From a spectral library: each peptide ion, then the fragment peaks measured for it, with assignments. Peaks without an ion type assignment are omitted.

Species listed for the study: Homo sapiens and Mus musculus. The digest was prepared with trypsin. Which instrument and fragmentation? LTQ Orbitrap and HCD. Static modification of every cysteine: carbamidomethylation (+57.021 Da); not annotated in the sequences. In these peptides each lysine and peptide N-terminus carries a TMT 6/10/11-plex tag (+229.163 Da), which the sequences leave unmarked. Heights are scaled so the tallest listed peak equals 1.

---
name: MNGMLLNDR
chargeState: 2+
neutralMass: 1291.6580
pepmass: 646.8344
mzs: [112.087, 158.092, 175.119, 230.077, 230.170, 273.119, 290.145, 303.112, 333.215, 361.210, 387.162, 404.188, 416.196, 475.253, 500.246, 517.272, 532.274, 630.356, 635.320, 638.322, 663.315, 748.403, 776.398, 818.417, 889.482, 915.433, 932.459, 1003.524, 1118.542]
intensities: [0.06, 0.13, 1.00, 0.06, 0.66, 0.11, 0.09, 0.18, 0.15, 0.18, 0.16, 0.07, 0.07, 0.14, 0.05, 0.07, 0.45, 0.07, 0.32, 0.09, 0.85, 0.15, 0.60, 0.13, 0.13, 0.09, 0.25, 0.07, 0.10]
assignment: ["imm. R-NH3", "y1-NH3", "y1", "ND internal", "whole tag", "y2-NH3", "y2", "NGM internal", "a1", "b1", "y3-NH3", "y3", "NGML internal", "b2", "y4-NH3", "y4", "b3", "y5", "a4", "precursor-NH3++", "b4", "a5", "b5", "y7", "b6", "y8-NH3", "y8", "b7", "b8"]
Est. probability: 99%

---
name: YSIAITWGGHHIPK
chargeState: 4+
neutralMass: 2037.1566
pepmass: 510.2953
mzs: [110.071, 159.092, 223.155, 230.170, 237.168, 251.150, 252.109, 376.276, 389.168, 393.233, 452.270, 462.255, 473.328, 480.265, 487.790, 565.354, 575.338, 580.829, 586.412, 593.349, 631.352, 636.391, 664.386, 723.470, 777.469, 878.517]
intensities: [0.13, 0.12, 0.05, 0.15, 0.05, 0.03, 0.04, 0.18, 0.07, 0.08, 0.04, 0.04, 1.00, 0.30, 0.05, 0.10, 0.05, 0.06, 0.12, 0.36, 0.08, 0.04, 0.56, 0.06, 0.10, 0.03]
assignment: ["imm. H", "imm. W", "HI-CO internal", "whole tag", "y2++", "HI internal", "GGH internal", "y1", "GGHH internal", "b1", "a2", "b2-H2O", "y2", "b2", "y7++", "a3", "b3-H2O", "y8++", "y3", "b3", "y9++", "a4", "b4", "y4", "b5", "b6"]
Est. probability: 99%

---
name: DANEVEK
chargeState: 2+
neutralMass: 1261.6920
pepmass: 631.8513
mzs: [230.170, 345.197, 376.275, 388.239, 416.234, 502.283, 505.318, 530.276, 604.386, 659.318, 730.392, 758.387, 887.430, 918.508]
intensities: [1.00, 0.46, 0.32, 0.10, 0.13, 0.05, 0.20, 0.18, 0.11, 0.35, 0.05, 0.11, 0.05, 0.05]
assignment: ["whole tag", "b1", "y1", "a2", "b2", "a3", "y2", "b3", "y3", "b4", "a5", "b5", "b6", "y6"]
Est. probability: 99%

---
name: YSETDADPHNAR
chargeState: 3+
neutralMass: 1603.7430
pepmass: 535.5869
mzs: [110.071, 158.092, 175.119, 207.124, 217.081, 230.170, 235.119, 246.156, 249.132, 252.109, 297.659, 343.172, 360.199, 365.238, 393.233, 480.231, 480.265, 497.257, 577.283, 581.312, 594.309, 609.307, 692.343, 710.354, 825.381, 896.417, 1011.444]
intensities: [0.64, 0.13, 0.35, 0.11, 0.09, 0.55, 0.37, 0.12, 0.82, 0.14, 0.49, 0.13, 0.69, 0.14, 0.30, 0.10, 0.34, 0.81, 0.10, 0.20, 1.00, 0.50, 0.14, 0.14, 0.83, 0.08, 0.31]
assignment: ["imm. H", "y1-NH3", "y1", "PH-CO internal", "SE internal", "whole tag", "PH internal", "y2", "y4++", "HN internal", "y5++", "y3-NH3", "y3", "a1", "b1", "y4-NH3", "b2", "y4", "y5-NH3", "a3", "y5", "b3", "b4-H2O", "b4", "b5", "b6", "b7"]
Est. probability: 99%

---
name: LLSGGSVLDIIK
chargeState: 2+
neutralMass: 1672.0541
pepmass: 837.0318
mzs: [230.170, 315.259, 343.254, 376.276, 428.344, 456.339, 489.360, 515.376, 543.370, 600.392, 602.444, 657.413, 716.451, 717.470, 726.434, 744.445, 815.518, 825.503, 830.554, 843.513, 929.622, 956.597, 1071.623, 1130.696, 1184.707, 1217.728, 1297.789, 1330.811]
intensities: [1.00, 0.33, 0.58, 0.49, 0.07, 0.31, 0.27, 0.04, 0.18, 0.09, 0.38, 0.13, 0.12, 0.14, 0.07, 0.38, 0.10, 0.06, 0.11, 0.22, 0.04, 0.12, 0.77, 0.07, 0.12, 0.11, 0.06, 0.08]
assignment: ["whole tag", "a1", "b1", "y1", "a2", "b2", "y2", "a3", "b3", "b4", "y3", "b5", "a6", "y4", "b6-H2O", "b6", "a7", "b7-H2O", "y5", "b7", "y6", "b8", "b9", "y9", "b10", "y10", "b11", "y11"]
Est. probability: 99%